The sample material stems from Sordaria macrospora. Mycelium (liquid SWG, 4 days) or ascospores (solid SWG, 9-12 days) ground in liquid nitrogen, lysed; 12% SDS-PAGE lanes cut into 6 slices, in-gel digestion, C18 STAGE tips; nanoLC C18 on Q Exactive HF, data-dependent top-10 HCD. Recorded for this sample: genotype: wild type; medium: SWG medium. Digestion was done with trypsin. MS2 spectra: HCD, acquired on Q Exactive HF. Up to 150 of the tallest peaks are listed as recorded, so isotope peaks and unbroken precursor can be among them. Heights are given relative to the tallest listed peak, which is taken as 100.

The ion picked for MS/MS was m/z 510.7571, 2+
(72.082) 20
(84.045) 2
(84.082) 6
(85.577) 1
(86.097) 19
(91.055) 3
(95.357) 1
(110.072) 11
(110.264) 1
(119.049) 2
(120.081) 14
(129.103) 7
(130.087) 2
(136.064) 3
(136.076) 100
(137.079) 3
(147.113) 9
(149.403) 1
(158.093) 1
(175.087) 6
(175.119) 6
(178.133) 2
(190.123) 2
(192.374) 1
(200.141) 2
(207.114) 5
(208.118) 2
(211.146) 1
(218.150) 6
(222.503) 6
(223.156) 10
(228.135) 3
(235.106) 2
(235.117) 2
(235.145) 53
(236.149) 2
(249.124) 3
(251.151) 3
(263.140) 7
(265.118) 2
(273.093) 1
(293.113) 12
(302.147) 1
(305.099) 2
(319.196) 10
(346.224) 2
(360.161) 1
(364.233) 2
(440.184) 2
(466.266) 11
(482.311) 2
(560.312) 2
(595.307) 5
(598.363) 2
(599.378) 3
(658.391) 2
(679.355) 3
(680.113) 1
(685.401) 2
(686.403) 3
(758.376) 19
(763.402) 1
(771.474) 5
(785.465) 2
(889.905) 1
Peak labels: 147.11 is y1 +K | 218.15 is y2 +A | 319.20 is y3 +T | 466.27 is y4 +F | 595.31 is y5 +E | 758.38 is y6 +Y | 263.14 is b2 +YV | 129.10 is y1-18 | 130.09 is y1-17 | 200.14 is y2-18 | 235.15 is a2 | 249.12 is internal FT | 265.12 is internal YE-28 | 293.11 is internal YE | 440.18 is internal YEF | 72.08 is Imm-V | 84.05 is Imm-E-18 | 84.08 is Imm-K-17 | 120.08 is Imm-F | 136.08 is Imm-Y | 137.08 is Imm-Y M+1 | 236.15 is a2 M+1
Putative peptide: YVYEFTAK
Confidence in the match: 99%
PTMs: none
Chemical formula: C50H69N9O14
Theoretical neutral mass: 1019.4964 Da
Share of listed intensity explained: 69%
Cleavages seen: 6 of 7
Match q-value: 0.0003
Order not shown by the fragments: Y1-V2